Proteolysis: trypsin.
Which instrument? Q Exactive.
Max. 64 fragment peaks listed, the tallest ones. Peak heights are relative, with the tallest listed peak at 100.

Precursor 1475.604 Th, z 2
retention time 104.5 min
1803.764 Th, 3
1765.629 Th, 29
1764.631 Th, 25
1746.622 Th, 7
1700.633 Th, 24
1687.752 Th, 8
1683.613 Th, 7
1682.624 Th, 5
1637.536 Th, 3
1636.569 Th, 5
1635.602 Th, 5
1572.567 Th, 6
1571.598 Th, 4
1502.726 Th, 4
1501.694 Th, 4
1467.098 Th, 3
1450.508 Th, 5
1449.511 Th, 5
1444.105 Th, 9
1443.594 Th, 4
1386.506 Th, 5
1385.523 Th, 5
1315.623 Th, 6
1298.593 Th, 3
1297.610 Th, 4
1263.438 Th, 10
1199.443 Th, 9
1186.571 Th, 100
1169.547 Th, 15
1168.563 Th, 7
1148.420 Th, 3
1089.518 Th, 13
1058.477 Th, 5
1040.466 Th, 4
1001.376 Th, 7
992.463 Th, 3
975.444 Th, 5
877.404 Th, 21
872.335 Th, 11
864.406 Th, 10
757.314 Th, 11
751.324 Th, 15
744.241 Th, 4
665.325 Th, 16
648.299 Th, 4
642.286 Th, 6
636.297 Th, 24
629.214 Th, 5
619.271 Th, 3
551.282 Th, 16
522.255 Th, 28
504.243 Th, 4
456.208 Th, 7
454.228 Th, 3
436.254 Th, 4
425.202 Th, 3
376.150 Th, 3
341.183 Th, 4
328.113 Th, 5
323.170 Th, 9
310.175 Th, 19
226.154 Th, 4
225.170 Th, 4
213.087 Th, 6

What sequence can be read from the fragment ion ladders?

Precursor m/z = 1475.604, charge = 2+, neutral mass = 2949.193 Da.

y series read C-terminus first; origin at water plus a proton (19.018):
y2 310.175: +291.157 = a gap that could be K + Y
y3 425.202: +115.027 = D
y4 522.255: +97.053 = P
y5 636.297: +114.042 = N
y6 751.324: +115.027 = D
y7 864.406: +113.082 = L/I
y8 992.463: +128.057 = Q
y9 1089.518: +97.055 = P
y10 1186.571: +97.053 = P
y11 1315.623: +129.052 = E
y12 1501.694: +186.071 = W
y14 1687.752: +186.058 = a gap that could be A + D, or E + G
Remainder from the last y ion to MH+: 1262.45 = an unassigned stretch

Stepping through the b ions from the N-terminus, beginning from a proton (1.007):
b2 226.154: +225.147 = a gap that could be K + P
b3 341.183: +115.029 = D
b4 456.208: +115.025 = D
b5 642.286: +186.078 = W
b6 757.314: +115.028 = D
b7 872.335: +115.021 = D
b8 1001.376: +129.041 = E
b9 1148.420: +147.044 = M(+15.99)
b10 1263.438: +115.018 = D
b? 1449.511: +186.073 = a gap that could be W, or A + D, or E + G
b? 1635.602: +186.091 = W
b? 1764.631: +129.029 = E

Together the steps give [225.147]DDWDDEM[Oxidation]D[186.073]WEPPQLDNPD[291.157], with each open stretch written as its mass. L stands for leucine or isoleucine, which have the same mass.

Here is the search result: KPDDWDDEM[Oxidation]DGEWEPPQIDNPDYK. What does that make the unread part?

The gap of 225.147 is KP, calculated 225.148.
The gap of 186.073 is GE, calculated 186.064.
The gap of 291.157 is YK, calculated 291.158.
The whole peptide comes to 2949.192 Da, against 2949.193 measured.

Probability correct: 0.99
Marked peaks: y2 +YK (310.175) | y3 +D (425.202) | y4 +P (522.255) | y5 +N (636.297) | y6 +D (751.324) | y7 +I (864.406) | y8 +Q (992.463) | y9 +P (1089.518) | y10 +P (1186.571) | y11 +E (1315.623) | y12 +W (1501.694) | y14 +GE (1687.752) | b2 +KP (226.154) | b3 +D (341.183) | b4 +D (456.208) | b5 +W (642.286) | b6 +D (757.314) | b7 +D (872.335) | b8 +E (1001.376) | b9 +M[Oxidation] (1148.420) | b10 +D (1263.438) | b12 +GE (1449.511) | b13 +W (1635.602) | b14 +E (1764.631) | y4-H2O (504.243) | y5-NH3 (619.271) | y8-NH3 (975.444) | y10-H2O (1168.563) | y10-NH3 (1169.547) | y11-H2O (1297.610) | y11-NH3 (1298.593) | b3-H2O (323.170) | b10-CH4SO (1199.443) | b14-CH4SO (1700.633) | b14-H2O (1746.622) | p-CH4SO²⁺ (1443.594) | p-NH3²⁺ (1467.098) | int PD (213.087) | int PDD (328.113) | int PDY (376.150) | int PPQI (436.254) | int PQID (454.228) | int PPQID (551.282) | int PDDWD (629.214) | int PPQIDN (665.325) | int PDDWDD (744.241) | p-CH4SO²⁺ iso1 (1444.105) | b12 iso1 (1450.508) | b14 iso1 (1765.629)